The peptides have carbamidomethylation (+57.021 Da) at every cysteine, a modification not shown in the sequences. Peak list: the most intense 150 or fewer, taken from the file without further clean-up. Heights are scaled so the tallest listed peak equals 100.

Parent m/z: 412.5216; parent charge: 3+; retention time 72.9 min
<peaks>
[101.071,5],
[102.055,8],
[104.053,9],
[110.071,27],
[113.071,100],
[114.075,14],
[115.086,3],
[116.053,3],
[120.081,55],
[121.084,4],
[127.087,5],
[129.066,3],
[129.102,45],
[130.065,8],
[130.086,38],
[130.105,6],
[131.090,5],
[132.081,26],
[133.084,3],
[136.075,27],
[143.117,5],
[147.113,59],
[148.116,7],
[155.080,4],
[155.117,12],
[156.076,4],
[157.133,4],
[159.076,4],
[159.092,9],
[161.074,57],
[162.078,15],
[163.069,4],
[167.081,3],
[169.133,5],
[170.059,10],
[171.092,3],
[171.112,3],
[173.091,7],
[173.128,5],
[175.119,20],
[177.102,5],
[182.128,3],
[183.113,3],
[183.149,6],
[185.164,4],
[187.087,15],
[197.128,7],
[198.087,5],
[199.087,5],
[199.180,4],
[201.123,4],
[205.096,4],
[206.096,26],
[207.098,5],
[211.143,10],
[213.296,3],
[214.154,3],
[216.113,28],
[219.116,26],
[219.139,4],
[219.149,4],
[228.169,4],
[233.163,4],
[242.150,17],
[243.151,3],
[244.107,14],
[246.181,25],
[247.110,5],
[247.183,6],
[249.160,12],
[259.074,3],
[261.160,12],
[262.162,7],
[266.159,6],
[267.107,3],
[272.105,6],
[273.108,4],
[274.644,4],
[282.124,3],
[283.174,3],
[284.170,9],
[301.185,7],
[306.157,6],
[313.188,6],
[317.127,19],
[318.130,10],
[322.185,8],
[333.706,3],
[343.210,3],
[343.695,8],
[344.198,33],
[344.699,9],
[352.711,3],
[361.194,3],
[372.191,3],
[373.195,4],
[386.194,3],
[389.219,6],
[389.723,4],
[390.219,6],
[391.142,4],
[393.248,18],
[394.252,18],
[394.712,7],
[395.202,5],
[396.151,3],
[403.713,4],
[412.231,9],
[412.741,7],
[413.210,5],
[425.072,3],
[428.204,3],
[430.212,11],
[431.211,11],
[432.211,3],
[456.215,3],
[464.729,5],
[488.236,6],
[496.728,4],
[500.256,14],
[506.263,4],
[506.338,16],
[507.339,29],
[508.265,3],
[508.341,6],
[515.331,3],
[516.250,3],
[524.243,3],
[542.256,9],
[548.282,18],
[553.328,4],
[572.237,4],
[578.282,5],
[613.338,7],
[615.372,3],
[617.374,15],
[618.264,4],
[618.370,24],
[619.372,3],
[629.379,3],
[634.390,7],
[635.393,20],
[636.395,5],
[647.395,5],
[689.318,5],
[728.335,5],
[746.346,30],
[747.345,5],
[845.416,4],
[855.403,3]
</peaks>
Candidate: GWM(ox)VGFEEHK
Est. probability: 0.99
Modified residues: oxidation on M3
Elemental formula: C56H78N14O16S
Calculated monoisotopic mass: 1234.5441 Da
Error: -0.9 ppm
Bonds covered: 7 of 9
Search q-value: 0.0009
From protein: Dysferlin (Dysf, Q9ESD7)
Location: 1852-1861
Order not shown by the fragments: G1-W2
Matched peaks:
  102.06 immonium E
  104.05 immonium M
  110.07 immonium H
  120.08 immonium F
  121.08 immonium F isotope
  129.10 y(1)-H2O+
  130.09 y(1)-NH3+
  130.11 y(1)-H2O+ isotope
  131.09 y(1)-NH3+ isotope
  147.11 y(1)+
  148.12 y(1)+ isotope
  159.09 immonium W
  216.11 a(2)+
  244.11 b(2)+
  266.16 y(2)-H2O+
  284.17 y(2)+
  391.14 b(3)+
  395.20 y(3)-H2O+
  396.15 int. EEH
  464.73 y(8)-CH4SO++
  496.73 y(8)++
  524.24 y(4)-H2O+
  542.26 y(4)+
  689.32 y(5)+
  728.34 y(6)-H2O+
  746.35 y(6)+
  747.35 y(6)+ isotope
  845.42 y(7)+

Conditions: Sample species: Mus musculus. Recorded for this sample: genotype: wild type; material: spleen; extract: integral membrane fraction (carbonate-extracted); time: adult. Proteolysis: trypsin.